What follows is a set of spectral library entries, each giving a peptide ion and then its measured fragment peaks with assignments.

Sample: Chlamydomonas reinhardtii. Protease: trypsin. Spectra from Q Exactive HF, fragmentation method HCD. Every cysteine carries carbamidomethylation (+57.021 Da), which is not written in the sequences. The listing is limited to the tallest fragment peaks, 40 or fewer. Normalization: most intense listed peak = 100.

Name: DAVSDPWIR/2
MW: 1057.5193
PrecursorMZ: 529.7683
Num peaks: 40
129.102 1
136.076 2
141.066 5
141.102 2
143.118 3
157.133 2
159.076 37 a2
159.112 4 int(VS-28)
169.097 3 int(VS-18)
173.129 2
175.119 15 y1
185.092 2
185.164 3
187.071 41 b2
187.107 4 int(VS)
233.095 2
240.134 4
241.118 3
256.143 2
258.145 2 a3
261.090 2
268.166 2
271.177 2 y2-17
284.142 6
286.139 5 b3
286.172 3 y4^2
288.202 2 y2
397.223 1 int(PWI)
474.285 2 y3
502.279 3
504.280 2
554.310 5 y4-17
571.335 100 y4
575.316 3
686.359 4 y5
688.400 5
773.393 20 y6
801.483 2
846.424 1
872.462 8 y7
Assignment confidence: 99%

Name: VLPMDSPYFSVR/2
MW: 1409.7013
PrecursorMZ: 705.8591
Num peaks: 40
104.053 10 M immonium
110.072 8
120.081 20 F immonium
129.102 19
136.076 15 Y immonium
147.101 10
147.113 6
153.102 75
159.092 23
175.119 27 y1
185.165 66 a2
187.144 8
201.106 100 int(PM-28)
201.123 6
213.160 18 b2
229.101 41 int(PM)
233.129 12 int(PY-28)
244.166 14
258.123 7
261.125 7 int(PY)
344.127 42 int(PMD)
361.220 9 y3
413.152 7
431.159 20 int(PMDS)
508.288 7 y4
599.782 28 y10^2
643.355 8
671.356 9 y5
744.404 7
745.421 6
768.404 71 y6
855.435 71 y7
857.466 13
943.534 9
944.525 10
970.463 100 y8
1101.503 52 y9
1198.555 44 y10
1203.632 12
1204.638 15
Assignment confidence: 99%